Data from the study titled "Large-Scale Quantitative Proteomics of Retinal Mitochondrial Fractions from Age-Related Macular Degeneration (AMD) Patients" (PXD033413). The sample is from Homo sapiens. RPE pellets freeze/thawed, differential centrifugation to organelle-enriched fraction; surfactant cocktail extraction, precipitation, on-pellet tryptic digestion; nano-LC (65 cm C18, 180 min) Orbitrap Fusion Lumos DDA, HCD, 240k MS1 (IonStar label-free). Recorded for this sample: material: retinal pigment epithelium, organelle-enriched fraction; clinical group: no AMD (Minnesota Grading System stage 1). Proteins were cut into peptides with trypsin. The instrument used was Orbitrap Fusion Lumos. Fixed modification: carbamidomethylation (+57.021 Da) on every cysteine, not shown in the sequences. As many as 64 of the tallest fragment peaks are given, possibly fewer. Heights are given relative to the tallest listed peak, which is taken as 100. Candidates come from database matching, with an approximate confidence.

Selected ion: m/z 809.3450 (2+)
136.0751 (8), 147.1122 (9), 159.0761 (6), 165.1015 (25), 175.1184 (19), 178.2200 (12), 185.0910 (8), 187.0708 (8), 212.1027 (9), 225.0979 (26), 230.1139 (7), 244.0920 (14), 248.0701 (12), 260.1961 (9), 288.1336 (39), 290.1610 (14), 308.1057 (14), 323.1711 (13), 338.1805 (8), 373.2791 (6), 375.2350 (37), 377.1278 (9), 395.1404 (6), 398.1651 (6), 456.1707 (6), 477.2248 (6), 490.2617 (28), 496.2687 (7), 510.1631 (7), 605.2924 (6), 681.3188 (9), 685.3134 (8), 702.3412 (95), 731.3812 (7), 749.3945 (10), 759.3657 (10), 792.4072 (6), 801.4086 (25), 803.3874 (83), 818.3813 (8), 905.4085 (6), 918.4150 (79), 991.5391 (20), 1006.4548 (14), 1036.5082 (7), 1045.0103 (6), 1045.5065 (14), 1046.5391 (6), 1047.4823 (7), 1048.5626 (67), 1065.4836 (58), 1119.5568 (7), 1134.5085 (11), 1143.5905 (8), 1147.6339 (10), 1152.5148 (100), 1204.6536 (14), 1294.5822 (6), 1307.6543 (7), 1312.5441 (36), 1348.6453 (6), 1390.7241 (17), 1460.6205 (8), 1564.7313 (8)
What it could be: {"GTFCSFDTPDDSIR": 0.99}
Modified residues: only the fixed ones; Theoretical neutral mass: 1616.6777 Da; Precursor error: -1.4 ppm; Share of listed intensity explained: 57%; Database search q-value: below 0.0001; Species: Homo sapiens; Order not fixed by the main ion series: G1-T2, S12-I13
Fragment matches:
* 159.0761 = b2
* 175.1184 = y1
* 248.0701 = internal CS
* 288.1336 = b3-H2O
* 308.1057 = internal FC
* 375.2350 = y3
* 377.1278 = internal FCS-H2O
* 395.1404 = internal FCS
* 490.2617 = y4
* 510.1631 = internal CSFD
* 605.2924 = y5
* 685.3134 = y6-NH3
* 702.3412 = y6
* 803.3874 = y7
* 918.4150 = y8
* 1047.4823 = y9-H2O
* 1065.4836 = y9
* 1134.5085 = y10-H2O
* 1152.5148 = y10
* 1312.5441 = y11
Probably co-isolated: HSLPSGLGLSETQITSHGFDNTK (3+), giving y1 147.1122, b2 225.0979, b3 338.1805, y6 681.3188, b8 749.3945, y7 818.3813, y8 905.4085, y9 1006.4548, b13 1307.6543, y12 1348.6453, y14 1564.7313